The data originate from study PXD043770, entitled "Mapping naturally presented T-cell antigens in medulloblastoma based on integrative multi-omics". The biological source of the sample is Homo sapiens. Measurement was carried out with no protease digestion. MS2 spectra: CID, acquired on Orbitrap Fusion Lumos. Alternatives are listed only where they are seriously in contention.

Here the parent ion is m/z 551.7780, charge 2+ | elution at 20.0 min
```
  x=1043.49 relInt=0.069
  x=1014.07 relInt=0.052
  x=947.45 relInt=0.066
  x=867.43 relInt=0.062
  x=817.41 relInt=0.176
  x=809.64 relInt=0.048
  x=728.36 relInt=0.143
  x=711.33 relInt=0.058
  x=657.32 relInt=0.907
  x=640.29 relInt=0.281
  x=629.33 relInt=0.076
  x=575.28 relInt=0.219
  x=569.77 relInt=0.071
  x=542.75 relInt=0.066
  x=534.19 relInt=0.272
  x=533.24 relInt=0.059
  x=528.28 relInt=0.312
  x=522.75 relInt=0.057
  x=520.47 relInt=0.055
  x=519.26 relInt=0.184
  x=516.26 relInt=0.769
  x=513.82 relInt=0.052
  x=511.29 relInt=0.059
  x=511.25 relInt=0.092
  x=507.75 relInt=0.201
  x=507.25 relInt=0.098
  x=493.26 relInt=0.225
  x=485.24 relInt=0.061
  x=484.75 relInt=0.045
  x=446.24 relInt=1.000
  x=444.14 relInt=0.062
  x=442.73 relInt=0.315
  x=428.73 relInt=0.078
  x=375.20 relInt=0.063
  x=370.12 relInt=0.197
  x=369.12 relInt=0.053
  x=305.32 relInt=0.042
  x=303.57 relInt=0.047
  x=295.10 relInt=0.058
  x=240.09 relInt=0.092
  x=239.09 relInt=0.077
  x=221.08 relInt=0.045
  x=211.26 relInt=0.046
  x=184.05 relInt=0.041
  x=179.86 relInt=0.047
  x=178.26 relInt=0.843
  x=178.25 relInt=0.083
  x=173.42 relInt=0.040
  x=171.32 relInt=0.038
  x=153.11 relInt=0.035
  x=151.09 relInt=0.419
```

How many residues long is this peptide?
Length: 9 residues.

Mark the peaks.
375.20 -> y(3), 446.24 -> y(4), 575.28 -> y(5), 817.41 -> y(7), 528.28 -> b(4), 657.32 -> b(5), 728.36 -> b(6), 442.73 -> b(7)^2, 507.25 -> b(8)^2, 511.25 -> b(4)-17, 640.29 -> b(5)-17, 711.33 -> b(6)-17, 867.43 -> b(7)-17, 629.33 -> a(5)

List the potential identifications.
RELEEAREA - 99%

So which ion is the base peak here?
The peak at m/z 446.24 is the ion y(4), which here means the last 4 residues (AREA), charge 1+.